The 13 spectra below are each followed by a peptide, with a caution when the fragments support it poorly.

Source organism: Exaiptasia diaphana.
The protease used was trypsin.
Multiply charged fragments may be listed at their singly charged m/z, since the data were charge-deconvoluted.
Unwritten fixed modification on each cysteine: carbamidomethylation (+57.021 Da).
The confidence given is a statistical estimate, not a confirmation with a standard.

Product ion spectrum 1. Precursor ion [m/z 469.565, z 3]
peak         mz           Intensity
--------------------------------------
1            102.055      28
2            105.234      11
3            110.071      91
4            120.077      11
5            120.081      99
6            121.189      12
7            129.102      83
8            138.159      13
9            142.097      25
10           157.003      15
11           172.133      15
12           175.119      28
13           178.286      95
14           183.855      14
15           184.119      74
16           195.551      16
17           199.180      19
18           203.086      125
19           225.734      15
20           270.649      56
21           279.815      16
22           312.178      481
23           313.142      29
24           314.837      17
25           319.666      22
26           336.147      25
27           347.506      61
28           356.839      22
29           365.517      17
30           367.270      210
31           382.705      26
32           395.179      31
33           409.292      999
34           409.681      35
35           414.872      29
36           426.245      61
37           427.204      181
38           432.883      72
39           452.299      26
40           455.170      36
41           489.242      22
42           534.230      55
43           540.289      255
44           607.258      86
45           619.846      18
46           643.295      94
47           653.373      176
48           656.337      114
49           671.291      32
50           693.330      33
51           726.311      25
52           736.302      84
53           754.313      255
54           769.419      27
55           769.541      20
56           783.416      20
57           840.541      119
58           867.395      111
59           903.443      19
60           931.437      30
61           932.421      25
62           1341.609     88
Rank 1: SRS[+79.9663]LTEILDHR
Probability correct: 55%
Close rivals: S[+79.9663]RSLTEILDHR (40%)
Fragment annotation (top candidate): 312.178 (y2), 540.289 (y4), 754.313 (b6), 427.204 (y3), 653.373 (y5), 656.337 (b6-H3PO4), 867.395 (b7), 110.071 (immonium H), 607.258 (b5-H2O), 736.302 (b6-H2O), 426.245 (b4-H3PO4), 270.649 (y4++), 313.142 (b5++), 175.119 (y1), 102.055 (immonium E), 769.419 (b7-H3PO4), 382.705 (y6-H2O++)

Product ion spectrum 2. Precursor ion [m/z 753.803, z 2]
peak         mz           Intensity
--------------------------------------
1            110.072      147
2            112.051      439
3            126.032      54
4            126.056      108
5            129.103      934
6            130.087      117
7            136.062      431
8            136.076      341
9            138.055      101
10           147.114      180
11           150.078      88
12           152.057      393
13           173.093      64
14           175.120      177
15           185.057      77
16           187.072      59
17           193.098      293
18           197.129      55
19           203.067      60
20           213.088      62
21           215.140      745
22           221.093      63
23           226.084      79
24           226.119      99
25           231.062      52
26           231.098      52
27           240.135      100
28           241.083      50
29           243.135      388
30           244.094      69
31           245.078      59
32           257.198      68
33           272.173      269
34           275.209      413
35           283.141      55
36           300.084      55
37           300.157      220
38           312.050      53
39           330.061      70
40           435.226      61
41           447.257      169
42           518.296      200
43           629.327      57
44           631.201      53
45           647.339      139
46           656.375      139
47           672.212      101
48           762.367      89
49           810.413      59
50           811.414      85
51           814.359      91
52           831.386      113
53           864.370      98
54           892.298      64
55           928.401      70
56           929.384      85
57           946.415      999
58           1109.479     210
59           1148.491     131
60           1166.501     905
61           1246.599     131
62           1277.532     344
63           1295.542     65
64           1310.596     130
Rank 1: LEGYDS[+79.9663]DEAGDKK
Probability correct: 99%
Fragment annotation: 946.415 (y9-H3PO4), 129.103 (y1-H2O), 1166.501 (y11-H3PO4), 215.140 (a2), 275.209 (y2), 243.135 (b2), 136.076 (immonium Y), 193.098 (internal GY-CO), 300.157 (b3), 1109.479 (y10-H3PO4), 518.296 (y5), 147.114 (y1), 447.257 (y4), 647.339 (y6), 130.087 (y1-NH3), 831.386 (y8-H3PO4), 762.367 (y7), 244.094 (internal AGD), 257.198 (y2-H2O), 1295.542 (y12-H3PO4), 221.093 (internal GY), 187.072 (internal EG), 245.078 (internal DE), 629.327 (y6-H2O)

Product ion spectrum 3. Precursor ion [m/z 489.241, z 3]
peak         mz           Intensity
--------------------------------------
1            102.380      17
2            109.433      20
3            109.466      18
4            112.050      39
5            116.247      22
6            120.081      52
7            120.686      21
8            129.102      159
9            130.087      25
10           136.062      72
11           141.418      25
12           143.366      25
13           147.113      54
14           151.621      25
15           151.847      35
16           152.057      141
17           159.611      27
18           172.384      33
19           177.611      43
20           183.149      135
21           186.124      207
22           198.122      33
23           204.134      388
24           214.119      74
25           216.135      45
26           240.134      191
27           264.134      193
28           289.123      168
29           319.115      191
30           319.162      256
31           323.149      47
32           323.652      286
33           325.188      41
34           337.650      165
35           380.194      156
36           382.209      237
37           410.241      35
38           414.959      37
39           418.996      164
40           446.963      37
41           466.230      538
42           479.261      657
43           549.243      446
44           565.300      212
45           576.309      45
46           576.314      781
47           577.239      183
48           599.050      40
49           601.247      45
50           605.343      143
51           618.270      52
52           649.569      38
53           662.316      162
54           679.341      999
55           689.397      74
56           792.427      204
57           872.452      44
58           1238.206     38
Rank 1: SKS[+79.9663]PPPINVFDGK
Probability correct: 95%
Fragment annotation: 679.341 (y6), 576.314 (b6-H3PO4), 479.261 (b5-H3PO4), 466.230 (y4), 549.243 (a5), 204.134 (y2), 319.162 (y3), 382.209 (b4-H3PO4), 565.300 (y5), 186.124 (y2-H2O), 792.427 (y7), 240.134 (b5-H3PO4++), 577.239 (b5), 289.123 (b5++), 337.650 (b6++), 662.316 (y6-NH3), 129.102 (y1-H2O), 214.119 (internal NV), 689.397 (b7-H3PO4), 147.113 (y1), 120.081 (immonium F), 216.135 (b2), 872.452 (y8-NH3), 325.188 (internal PIN), 198.122 (b2-H2O), 130.087 (y1-NH3)

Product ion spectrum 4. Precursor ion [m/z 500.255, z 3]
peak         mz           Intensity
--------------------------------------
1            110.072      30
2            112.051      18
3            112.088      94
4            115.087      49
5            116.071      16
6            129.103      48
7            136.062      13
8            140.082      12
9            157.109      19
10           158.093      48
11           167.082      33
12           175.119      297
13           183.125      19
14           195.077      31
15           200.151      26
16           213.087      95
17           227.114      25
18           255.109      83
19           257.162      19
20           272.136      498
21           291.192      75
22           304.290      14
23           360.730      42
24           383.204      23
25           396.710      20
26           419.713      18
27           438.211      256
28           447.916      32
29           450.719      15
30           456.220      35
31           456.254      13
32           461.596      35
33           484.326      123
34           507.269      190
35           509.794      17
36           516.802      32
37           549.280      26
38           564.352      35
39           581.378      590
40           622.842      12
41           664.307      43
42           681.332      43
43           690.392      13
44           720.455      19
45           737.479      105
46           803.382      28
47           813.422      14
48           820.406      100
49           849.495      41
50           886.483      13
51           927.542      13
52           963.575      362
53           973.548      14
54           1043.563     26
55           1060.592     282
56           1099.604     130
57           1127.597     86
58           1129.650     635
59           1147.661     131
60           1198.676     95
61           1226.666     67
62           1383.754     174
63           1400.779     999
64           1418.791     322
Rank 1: RDPS[+79.9663]PERPPLVR
Probability correct: 99%
Fragment annotation: 1129.650 (y10-H3PO4), 581.378 (y5), 272.136 (b2), 963.575 (y8), 175.119 (y1), 438.211 (b4-H3PO4), 484.326 (y4), 737.479 (y6), 820.406 (b7-H3PO4), 213.087 (internal DP), 112.088 (immonium R-NH3), 1127.597 (b10-H3PO4), 255.109 (b2-NH3), 291.192 (y5++), 1226.666 (b11-H3PO4), 158.093 (y1-NH3), 664.307 (b6-H3PO4), 360.730 (y6-NH3++), 849.495 (y7-NH3), 564.352 (y5-NH3), 516.802 (y9-H3PO4++), 383.204 (internal PER), 157.109 (y1-H2O), 720.455 (y6-NH3), 257.162 (y2-NH3), 690.392 (internal PERPPL), 622.842 (y11-H3PO4++)

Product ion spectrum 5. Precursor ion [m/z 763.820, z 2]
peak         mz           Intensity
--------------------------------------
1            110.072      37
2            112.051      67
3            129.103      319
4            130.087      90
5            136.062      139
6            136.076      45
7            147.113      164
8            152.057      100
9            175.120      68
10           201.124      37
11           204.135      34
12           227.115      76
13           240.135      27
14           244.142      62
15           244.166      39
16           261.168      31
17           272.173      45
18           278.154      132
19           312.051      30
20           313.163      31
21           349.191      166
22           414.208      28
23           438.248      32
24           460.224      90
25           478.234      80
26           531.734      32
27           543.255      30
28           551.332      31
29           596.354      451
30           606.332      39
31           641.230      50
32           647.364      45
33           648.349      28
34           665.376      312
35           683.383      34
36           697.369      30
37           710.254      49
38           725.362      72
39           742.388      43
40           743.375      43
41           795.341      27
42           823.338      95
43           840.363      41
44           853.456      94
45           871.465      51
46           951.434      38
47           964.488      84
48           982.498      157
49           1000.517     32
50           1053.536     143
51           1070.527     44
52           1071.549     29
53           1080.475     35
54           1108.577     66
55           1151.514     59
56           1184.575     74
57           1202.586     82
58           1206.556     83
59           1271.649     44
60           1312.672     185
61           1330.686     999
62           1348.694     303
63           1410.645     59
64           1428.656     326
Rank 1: SRS[+79.9663]TES[+79.9663]IKEAMK
Probability correct: 85%
Close rivals: SRST[+79.9663]ES[+79.9663]IKEAMK (15%)
Fragment annotation (top candidate): 129.103 (y1-H2O), 349.191 (y3), 147.113 (y1), 278.154 (y2), 823.338 (b7-H3PO4), 460.224 (y4-H2O), 130.087 (y1-NH3), 478.234 (y4), 227.115 (b2-NH3), 244.142 (b2), 1151.514 (b10-H3PO4), 641.230 (b5), 710.254 (b6-H3PO4), 606.332 (y5), 951.434 (b8-H3PO4), 1080.475 (b9-H3PO4), 313.163 (b3-H3PO4), 543.255 (b5-H3PO4), 414.208 (b4-H3PO4)

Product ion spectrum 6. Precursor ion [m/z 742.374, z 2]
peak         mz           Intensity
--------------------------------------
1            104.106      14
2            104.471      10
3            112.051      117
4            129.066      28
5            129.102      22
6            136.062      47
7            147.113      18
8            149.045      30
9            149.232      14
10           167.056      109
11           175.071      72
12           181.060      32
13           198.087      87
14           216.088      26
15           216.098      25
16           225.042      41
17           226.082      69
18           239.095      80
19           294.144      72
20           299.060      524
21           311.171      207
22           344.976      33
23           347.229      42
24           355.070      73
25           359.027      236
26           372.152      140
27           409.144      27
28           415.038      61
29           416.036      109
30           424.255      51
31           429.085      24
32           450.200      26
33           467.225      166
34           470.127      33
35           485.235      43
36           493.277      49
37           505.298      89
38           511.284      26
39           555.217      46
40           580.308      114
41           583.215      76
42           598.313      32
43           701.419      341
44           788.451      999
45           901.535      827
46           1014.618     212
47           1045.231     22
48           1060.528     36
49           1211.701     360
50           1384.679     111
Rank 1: SSS[+79.9663]QLISPVGTSIK
Probability correct: 90%
Close rivals: S[+79.9663]SSQLISPVGTSIK (5%)
Fragment annotation (top candidate): 788.451 (y8), 901.535 (y9), 1211.701 (y12-H3PO4), 701.419 (y7), 1014.618 (y10), 372.152 (b4-H3PO4), 505.298 (y5), 583.215 (b5), 175.071 (b2), 555.217 (a5), 485.235 (b5-H3PO4), 347.229 (y3), 470.127 (b4), 598.313 (b6-H3PO4), 129.102 (y1-H2O), 147.113 (y1)

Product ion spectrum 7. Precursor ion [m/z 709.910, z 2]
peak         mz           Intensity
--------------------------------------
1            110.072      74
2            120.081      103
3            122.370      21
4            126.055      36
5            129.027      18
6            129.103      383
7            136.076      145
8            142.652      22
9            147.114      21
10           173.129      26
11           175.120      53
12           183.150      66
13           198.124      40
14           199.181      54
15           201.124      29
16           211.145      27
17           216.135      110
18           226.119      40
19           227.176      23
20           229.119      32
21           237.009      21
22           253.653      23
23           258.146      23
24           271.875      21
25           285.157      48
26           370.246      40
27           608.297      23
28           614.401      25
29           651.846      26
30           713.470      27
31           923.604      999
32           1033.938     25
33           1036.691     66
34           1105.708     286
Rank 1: SKS[+79.9663]LPLVLVQVR
Probability correct: 95%
Fragment annotation: 923.604 (y8), 1105.708 (y10-H3PO4), 216.135 (b2), 1036.691 (y9), 183.150 (internal LP-CO), 175.120 (y1), 285.157 (b3-H3PO4), 198.124 (b2-H2O), 713.470 (y6), 211.145 (internal LP), 614.401 (y5)

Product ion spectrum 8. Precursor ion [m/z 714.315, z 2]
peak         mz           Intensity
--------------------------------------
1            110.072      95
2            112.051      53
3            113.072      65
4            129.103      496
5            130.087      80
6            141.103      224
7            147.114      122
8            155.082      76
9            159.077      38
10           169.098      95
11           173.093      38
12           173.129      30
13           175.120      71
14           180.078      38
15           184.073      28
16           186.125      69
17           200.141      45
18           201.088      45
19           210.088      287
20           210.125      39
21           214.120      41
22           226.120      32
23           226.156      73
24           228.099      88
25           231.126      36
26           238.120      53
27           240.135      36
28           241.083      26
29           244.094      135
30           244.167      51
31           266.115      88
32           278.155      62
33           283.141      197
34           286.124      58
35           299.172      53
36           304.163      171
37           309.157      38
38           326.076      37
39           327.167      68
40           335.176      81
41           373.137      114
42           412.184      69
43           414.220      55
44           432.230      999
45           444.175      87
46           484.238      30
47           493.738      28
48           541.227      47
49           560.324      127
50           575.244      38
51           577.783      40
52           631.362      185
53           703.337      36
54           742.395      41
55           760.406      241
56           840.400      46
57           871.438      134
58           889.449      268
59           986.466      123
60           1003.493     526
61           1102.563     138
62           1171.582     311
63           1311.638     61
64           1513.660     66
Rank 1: ASS[+79.9663]VNEEAKPGMK
Probability correct: 90%
Close rivals: AS[+79.9663]SVNEEAKPGMK (10%)
Fragment annotation (top candidate): 432.230 (y4), 1003.493 (y9), 129.103 (y1-H2O), 1171.582 (y11-H3PO4), 889.449 (y8), 760.406 (y7), 631.362 (y6), 1102.563 (y10), 244.094 (internal NE), 871.438 (y8-H2O), 560.324 (y5), 986.466 (y9-NH3), 147.114 (y1), 373.137 (internal NEE), 228.099 (b3-H3PO4), 444.175 (internal NEEA), 335.176 (y3), 130.087 (y1-NH3), 155.082 (internal PG), 226.156 (internal KP), 186.125 (internal VN-CO), 327.167 (b4-H3PO4), 278.155 (y2), 286.124 (internal PGM), 414.220 (y4-H2O), 201.088 (internal EA), 200.141 (internal AK), 742.395 (y7-H2O), 214.120 (internal VN), 173.093 (internal EA-CO), 159.077 (b2), 326.076 (b3), 493.738 (y9-NH3++)

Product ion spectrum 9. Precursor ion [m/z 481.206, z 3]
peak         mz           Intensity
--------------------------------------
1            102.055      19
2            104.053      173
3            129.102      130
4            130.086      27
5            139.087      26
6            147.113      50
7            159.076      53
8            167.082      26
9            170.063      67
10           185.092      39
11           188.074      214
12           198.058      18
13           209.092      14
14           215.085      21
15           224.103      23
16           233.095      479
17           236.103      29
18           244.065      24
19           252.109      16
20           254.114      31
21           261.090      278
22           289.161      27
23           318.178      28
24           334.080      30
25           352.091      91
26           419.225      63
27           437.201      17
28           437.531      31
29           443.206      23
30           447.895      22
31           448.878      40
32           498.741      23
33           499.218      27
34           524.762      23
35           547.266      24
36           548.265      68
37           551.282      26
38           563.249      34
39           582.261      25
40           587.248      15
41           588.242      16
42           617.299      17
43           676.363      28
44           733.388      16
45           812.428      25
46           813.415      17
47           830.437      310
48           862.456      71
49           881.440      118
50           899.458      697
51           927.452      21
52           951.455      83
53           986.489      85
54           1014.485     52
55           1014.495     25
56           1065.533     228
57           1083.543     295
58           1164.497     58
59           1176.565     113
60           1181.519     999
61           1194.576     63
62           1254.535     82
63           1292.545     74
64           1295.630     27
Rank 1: MEPSS[+79.9663]PGKETGNK
Probability correct: 95%
Fragment annotation: 1181.519 (y11), 899.458 (y9-H3PO4), 233.095 (a2), 830.437 (y8), 1083.543 (y11-H3PO4), 261.090 (b2), 104.053 (immonium M), 129.102 (y1-H2O), 352.091 (internal PSS[+79.9663]), 986.489 (y10-H3PO4), 1292.545 (y12-H2O), 548.265 (y5), 419.225 (y4), 1164.497 (y11-NH3), 159.076 (internal TG), 147.113 (y1), 185.092 (internal PS), 334.080 (internal PSS[+79.9663]-H2O), 318.178 (y3), 676.363 (y6), 499.218 (y9++), 130.086 (y1-NH3), 167.082 (internal PS-H2O), 582.261 (y11-H2O++), 812.428 (y8-H2O), 102.055 (immonium E), 813.415 (y8-NH3), 733.388 (y7)

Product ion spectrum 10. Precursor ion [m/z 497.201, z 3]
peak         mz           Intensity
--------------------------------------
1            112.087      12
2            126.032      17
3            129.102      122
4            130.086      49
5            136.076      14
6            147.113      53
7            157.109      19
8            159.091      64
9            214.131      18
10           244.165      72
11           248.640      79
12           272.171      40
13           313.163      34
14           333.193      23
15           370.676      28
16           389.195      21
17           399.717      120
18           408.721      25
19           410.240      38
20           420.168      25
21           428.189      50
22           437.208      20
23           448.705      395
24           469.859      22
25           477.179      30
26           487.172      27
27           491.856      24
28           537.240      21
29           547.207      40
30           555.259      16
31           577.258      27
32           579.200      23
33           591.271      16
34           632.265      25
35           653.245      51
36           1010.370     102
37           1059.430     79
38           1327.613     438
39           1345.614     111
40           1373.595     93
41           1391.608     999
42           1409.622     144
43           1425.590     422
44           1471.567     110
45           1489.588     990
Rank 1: RRNS[+79.9663]EDDGM[+15.9949]WK
Probability correct: 90%
Fragment annotation: 1489.588 (precursor), 129.102 (y1-H2O), 1010.370 (b8), 1059.430 (b9-H3PO4), 248.640 (b4-H3PO4++), 159.091 (immonium W), 147.113 (y1), 428.189 (b7-H3PO4++), 130.086 (y1-NH3), 313.163 (b5-H3PO4++), 477.179 (b7++), 370.676 (b6-H3PO4++), 333.193 (y2), 579.200 (b9++), 157.109 (b2++), 214.131 (b3++), 112.087 (immonium R-NH3)

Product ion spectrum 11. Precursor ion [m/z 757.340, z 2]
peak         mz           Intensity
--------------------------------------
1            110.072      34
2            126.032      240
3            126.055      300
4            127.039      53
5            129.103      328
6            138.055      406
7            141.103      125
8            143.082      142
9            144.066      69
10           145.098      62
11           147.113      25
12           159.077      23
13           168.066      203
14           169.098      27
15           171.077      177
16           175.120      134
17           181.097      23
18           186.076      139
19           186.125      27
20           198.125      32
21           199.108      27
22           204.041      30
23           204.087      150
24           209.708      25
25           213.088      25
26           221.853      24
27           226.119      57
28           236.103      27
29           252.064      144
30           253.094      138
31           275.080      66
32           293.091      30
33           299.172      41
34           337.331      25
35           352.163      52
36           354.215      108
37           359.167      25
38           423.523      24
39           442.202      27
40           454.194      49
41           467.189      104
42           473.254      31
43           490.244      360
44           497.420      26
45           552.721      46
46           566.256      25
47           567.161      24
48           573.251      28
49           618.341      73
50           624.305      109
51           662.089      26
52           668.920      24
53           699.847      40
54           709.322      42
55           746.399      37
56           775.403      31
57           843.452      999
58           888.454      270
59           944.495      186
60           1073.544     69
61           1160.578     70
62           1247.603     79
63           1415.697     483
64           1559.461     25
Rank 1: S[+79.9663]VSSETPQKPSMR
Probability correct: 99%
Fragment annotation: 843.452 (y7), 490.244 (y4), 944.495 (y8), 175.120 (y1), 624.305 (y11++), 354.215 (internal PQK), 1247.603 (y11), 618.341 (y5), 1160.578 (y10), 1073.544 (y9), 746.399 (y6), 573.251 (b6-H3PO4), 169.098 (b2-H3PO4)

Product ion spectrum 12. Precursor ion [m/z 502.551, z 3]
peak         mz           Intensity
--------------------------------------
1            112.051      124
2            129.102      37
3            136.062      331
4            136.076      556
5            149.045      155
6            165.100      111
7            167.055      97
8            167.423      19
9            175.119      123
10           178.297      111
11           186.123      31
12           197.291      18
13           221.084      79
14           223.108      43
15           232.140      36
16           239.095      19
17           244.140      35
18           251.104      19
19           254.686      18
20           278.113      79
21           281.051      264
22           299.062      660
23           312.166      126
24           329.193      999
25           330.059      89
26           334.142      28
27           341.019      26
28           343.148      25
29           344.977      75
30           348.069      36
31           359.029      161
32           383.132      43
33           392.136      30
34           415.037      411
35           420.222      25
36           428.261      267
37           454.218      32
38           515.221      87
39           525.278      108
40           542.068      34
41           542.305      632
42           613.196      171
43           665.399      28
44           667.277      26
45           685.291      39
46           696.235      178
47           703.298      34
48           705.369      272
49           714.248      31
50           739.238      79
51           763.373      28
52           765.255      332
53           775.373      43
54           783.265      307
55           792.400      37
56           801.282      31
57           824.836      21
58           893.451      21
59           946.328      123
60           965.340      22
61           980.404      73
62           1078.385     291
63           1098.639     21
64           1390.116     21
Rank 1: RSS[+79.9663]SDTSYNVPGR
Probability correct: 60%
Close rivals: RSSS[+79.9663]DTSYNVPGR (35%)
Fragment annotation (top candidate): 329.193 (y3), 542.305 (y5), 136.076 (immonium Y), 783.265 (b7-H2O), 1078.385 (b9), 705.369 (y6), 428.261 (y4), 696.235 (b6-H2O), 613.196 (b5), 312.166 (y3-NH3), 175.119 (y1), 946.328 (b8-H2O), 165.100 (y3++), 525.278 (y5-NH3), 515.221 (b5-H3PO4), 278.113 (internal YN), 980.404 (b9-H3PO4), 223.108 (internal SY-CO), 775.373 (y7-NH3), 792.400 (y7), 232.140 (y2), 244.140 (b2), 703.298 (b7-H3PO4), 801.282 (b7), 714.248 (b6), 392.136 (b7-H2O++), 893.451 (y8), 251.104 (internal SY)

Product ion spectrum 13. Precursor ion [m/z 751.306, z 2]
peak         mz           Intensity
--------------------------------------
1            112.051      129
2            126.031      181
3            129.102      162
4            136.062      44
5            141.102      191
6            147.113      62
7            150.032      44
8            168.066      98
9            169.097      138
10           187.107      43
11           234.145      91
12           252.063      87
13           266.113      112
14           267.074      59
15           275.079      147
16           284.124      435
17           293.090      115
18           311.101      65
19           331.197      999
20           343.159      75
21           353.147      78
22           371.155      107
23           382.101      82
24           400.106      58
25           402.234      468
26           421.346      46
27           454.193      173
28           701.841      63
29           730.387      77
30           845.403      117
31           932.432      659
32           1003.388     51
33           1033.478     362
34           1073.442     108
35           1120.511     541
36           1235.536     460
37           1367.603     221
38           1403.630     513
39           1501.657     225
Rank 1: S[+79.9663]VDSTSDNDVAPSK
Probability correct: 99%
Fragment annotation: 331.197 (y3), 932.432 (y9), 1120.511 (y11), 402.234 (y4), 1235.536 (y12), 284.124 (b3-H3PO4), 1033.478 (y10), 129.102 (y1-H2O), 169.097 (b2-H3PO4), 845.403 (y8), 1073.442 (b11-H3PO4), 371.155 (b4-H3PO4), 234.145 (y2), 382.101 (b3), 147.113 (y1), 267.074 (b2)